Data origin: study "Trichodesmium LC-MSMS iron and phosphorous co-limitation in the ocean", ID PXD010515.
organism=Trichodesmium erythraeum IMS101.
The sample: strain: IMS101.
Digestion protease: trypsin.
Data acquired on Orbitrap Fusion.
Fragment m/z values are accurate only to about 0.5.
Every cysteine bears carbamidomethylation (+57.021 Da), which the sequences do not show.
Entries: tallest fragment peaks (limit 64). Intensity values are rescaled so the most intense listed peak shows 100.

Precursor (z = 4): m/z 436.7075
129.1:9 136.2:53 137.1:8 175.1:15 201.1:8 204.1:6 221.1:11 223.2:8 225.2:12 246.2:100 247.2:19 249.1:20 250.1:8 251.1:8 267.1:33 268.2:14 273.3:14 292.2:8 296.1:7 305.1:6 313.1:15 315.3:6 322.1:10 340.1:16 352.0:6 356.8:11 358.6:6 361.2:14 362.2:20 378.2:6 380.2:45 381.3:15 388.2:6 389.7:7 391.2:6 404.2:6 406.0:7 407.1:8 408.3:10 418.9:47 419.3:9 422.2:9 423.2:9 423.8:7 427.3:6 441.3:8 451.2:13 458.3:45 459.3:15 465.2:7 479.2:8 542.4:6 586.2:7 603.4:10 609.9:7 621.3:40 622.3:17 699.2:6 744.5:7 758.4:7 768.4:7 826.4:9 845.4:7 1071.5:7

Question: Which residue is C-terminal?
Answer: Arginine [R].

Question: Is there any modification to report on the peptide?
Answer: Modifications to report: none.

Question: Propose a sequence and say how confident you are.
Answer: IEHIYQDSHYPDAR (99%)

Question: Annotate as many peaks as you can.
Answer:
mz,ion
136.2,immonium Y
175.1,y1
225.2,b2-H2O
246.2,y2
361.2,y3
362.2,b3-H2O
380.2,b3
381.3,b3 isotope
441.3,b7-H2O++ or y4-NH3
458.3,y4
459.3,y4 isotope
603.4,y5-H2O
621.3,y5
622.3,y5 isotope
758.4,y6
845.4,y7
1071.5,y9-NH3

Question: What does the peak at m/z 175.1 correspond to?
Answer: Ion y1 is the peak at m/z 175.1: the last residue (R), charge 1+.

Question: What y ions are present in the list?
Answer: y1, y2, y3, y4, y5, y6 and y7.

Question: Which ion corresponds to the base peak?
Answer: m/z: 246.2 | Ion: y2 | Description: the last 2 residues (AR), charge 1+

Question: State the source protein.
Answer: GDP-mannose 4,6-dehydratase (gmd, Q118X8), residues 46 to 59.